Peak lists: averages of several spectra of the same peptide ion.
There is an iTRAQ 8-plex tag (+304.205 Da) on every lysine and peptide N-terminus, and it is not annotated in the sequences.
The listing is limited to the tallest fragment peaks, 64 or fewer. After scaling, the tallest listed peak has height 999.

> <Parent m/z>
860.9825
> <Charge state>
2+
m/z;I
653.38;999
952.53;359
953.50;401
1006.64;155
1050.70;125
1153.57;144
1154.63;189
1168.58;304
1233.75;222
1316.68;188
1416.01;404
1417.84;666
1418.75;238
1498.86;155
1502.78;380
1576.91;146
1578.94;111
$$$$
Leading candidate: TFSEALDTTK
Est. probability: 90%
Modified residues: only the fixed ones
Bond coverage: 4 of 9
Order taken from the database: T1-F2, S3-E4, A5-L6, T8-K10
Assignments: y3 653.38, y6 952.53, b6 953.50, b7-H2O 1050.70, y8 1168.58

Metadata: Species: Arabidopsis thaliana. The fragments were produced by CID. Fragments were measured at unit resolution, so match them within 0.5 m/z.